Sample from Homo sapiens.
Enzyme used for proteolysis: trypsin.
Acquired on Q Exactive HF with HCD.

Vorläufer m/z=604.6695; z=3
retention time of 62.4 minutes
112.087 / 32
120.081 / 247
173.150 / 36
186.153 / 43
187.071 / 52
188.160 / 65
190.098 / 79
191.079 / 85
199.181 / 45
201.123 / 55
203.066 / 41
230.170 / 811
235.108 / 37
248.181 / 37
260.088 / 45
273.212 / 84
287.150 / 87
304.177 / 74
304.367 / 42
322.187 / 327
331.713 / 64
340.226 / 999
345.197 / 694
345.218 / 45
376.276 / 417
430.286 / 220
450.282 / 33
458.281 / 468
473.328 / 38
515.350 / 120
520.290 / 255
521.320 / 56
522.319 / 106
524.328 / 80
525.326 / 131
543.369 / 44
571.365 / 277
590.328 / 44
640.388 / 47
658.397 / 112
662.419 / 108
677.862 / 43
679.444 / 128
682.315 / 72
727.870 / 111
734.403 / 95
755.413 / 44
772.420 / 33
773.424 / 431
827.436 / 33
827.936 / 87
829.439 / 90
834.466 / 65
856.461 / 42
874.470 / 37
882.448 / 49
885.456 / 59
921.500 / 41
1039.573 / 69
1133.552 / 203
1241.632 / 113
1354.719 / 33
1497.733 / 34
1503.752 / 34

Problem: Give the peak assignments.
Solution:
  376.276 y(1) +K(+229.16)
  679.444 y(3) +FR
  340.226 y(3)++
  1039.573 y(7)
  520.290 y(7)++
  1241.632 y(9) +SD
  1354.719 y(10) +I
  677.862 y(10)++
  734.403 y(11)++ +I
  345.197 b(1) +(+229.16)-D
  458.281 b(2) +I
  571.365 b(3) +I
  658.397 b(4) +S
  773.424 b(5) +D
  874.470 b(6) +T
  1133.552 b(9) +SGD
  515.350 y(2)-NH3
  662.419 y(3)-NH3
  331.713 y(3)-NH3++
  834.466 y(5)-NH3
  921.500 y(6)-NH3
  640.388 b(4)-H2O
  755.413 b(5)-H2O
  856.461 b(6)-H2O
  430.286 a(2)
  543.369 a(3)
  201.123 int(IS)
  203.066 int(SD)
  260.088 int(SGD)
  304.177 int(FR)
  112.087 imm(R-NH3)
  120.081 imm(F)
  230.170 whole tag

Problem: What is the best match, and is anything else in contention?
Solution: (+229.16)-DIISDTSGDFRK(+229.16) (high, 99%)

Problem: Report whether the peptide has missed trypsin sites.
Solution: The missed-cleavage count is 1, with no cut after R11.

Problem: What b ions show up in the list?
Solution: b1, b2, b3, b4, b5, b6 and b9.

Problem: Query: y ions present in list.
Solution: y1, y3, y7, y9, y10 and y11.